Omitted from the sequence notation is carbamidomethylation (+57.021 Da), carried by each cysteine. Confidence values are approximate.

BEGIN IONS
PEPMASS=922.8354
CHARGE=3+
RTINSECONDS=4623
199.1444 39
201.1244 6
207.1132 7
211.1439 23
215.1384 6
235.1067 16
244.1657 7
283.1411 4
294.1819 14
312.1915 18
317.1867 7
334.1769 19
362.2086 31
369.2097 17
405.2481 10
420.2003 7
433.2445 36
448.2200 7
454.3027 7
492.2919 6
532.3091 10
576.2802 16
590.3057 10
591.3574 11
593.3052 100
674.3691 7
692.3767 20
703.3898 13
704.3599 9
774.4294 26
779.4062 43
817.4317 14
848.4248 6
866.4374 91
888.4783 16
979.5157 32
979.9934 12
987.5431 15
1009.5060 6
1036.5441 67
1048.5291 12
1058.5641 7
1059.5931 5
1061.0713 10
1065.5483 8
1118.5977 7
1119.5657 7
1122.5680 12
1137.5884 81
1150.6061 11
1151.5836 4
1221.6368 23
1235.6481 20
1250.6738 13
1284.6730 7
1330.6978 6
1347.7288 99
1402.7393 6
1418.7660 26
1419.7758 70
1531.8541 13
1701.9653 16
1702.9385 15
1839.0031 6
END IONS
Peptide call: VVYAVNPNAHGLLAPITGISSVPSFSR (very high)
Chemical formula: C126H200N34O36; Intensity explained: 82%; Cleavages seen: 19 of 26; Protein match: Pyruvate kinase (DPMN_181123, A0A9D4I507); Protein's organism: Dreissena polymorpha; Residues whose order the peaks leave open: P7-A9, P23-R27
Fragment matches: 593.31 y5, 692.38 y6 +V, 779.41 y7 +S, 866.44 y8 +S, 979.52 y9 +I, 1036.54 y10 +G, 1137.59 y11 +T, 1250.67 y12 +I, 1347.73 y13 +P, 674.37 y13^2, 1418.77 y14 +A, 1531.85 y15 +L, 1701.97 y17 +GL, 1839.00 y18 +H, 1061.07 y21^2 +PNA, 1284.67 y25^2, 199.14 b2 +VV, 362.21 b3 +Y, 433.24 b4 +A, 532.31 b5 +V, 1065.55 b10, 1122.57 b11 +G, 1235.65 b12 +L, 1419.78 b14 +LA, 576.28 y5-NH3, 848.42 y8-H2O, 1119.57 y11-H2O, 1330.70 y13-NH3, 1048.53 b10-NH3, 1402.74 b14-NH3, 405.25 a4, 201.12 int. IS, 207.11 int. YA-CO, 211.14 int. PI, 215.14 int. IT, 235.11 int. YA, 283.14 int. PNA, 294.18 int. PIT-H2O, 312.19 int. PIT, 334.18 int. VYA, 420.20 int. PNAH, 448.22 int. YAVN, 590.31 int. PNAHGL

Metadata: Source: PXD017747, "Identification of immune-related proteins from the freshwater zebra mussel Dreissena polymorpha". The biological material was derived from Dreissena polymorpha. Enzymatic digestion was performed using trypsin. The instrument in this experiment was Q Exactive HF.